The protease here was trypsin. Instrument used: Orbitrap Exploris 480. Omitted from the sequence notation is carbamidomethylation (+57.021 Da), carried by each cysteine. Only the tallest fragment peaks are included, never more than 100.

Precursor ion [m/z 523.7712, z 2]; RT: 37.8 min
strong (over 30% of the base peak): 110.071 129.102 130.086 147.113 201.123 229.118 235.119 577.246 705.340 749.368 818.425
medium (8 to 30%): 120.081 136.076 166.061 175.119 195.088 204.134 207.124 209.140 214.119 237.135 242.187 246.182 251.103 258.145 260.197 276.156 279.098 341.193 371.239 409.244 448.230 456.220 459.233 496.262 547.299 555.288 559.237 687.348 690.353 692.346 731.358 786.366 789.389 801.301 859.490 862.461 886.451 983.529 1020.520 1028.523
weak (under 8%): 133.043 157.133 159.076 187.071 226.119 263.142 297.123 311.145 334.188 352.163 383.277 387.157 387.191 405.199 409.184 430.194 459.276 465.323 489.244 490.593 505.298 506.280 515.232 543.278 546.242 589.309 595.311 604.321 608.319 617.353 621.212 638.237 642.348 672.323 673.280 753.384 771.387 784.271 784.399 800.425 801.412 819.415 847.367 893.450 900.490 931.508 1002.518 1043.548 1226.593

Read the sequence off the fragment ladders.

Since the precursor at m/z 523.7712 has charge 2+, its neutral mass is 1045.528 Da.

The y series is read from the C-terminus and starts from water plus a proton (19.018):
y1 147.113: +128.095 = K
y2 276.156: +129.043 = E
y3 405.199: +129.043 = E
y5 577.246: +172.047 = tentatively D + G, order unknown
y6 705.340: +128.094 = K
y7 818.425: +113.085 = L/I
y8 931.508: +113.083 = L/I
Going from the last y ion to the whole peptide (MH+): 115.03 = D

b series (read from the N-terminus; start 1.007, a proton):
b2 229.118: +228.111 = tentatively D + L/I, or E + V, or M + P, order unknown
b? 642.348: +413.230 = an unresolved gap
b? 771.387: +129.039 = E
Delta (MH+ - H2O - last b): 257.14 = tentatively E + K, or R + T, order unknown

The steps fix DLLK[172.047 Da]EEK, where a mass stands for residues that they leave open. Leu and Ile weigh the same, so both are written L.

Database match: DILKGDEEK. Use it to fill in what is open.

172.047: GD, 172.048 by calculation
The whole peptide comes to 1045.529 Da, against 1045.528 measured.

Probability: 99%
Peaks accounted for:
y1-H2O	129.102
y7	818.425
a2	201.123
y6	705.340
y1	147.113
y5	577.246
y1-NH3	130.086
b2	229.118
y2-H2O	258.145
y2	276.156
y5-H2O	559.237
b7	771.387
y3	405.199
y3-H2O	387.191
internal-KGDE	430.194
y8	931.508
b7-H2O	753.384
b6	642.348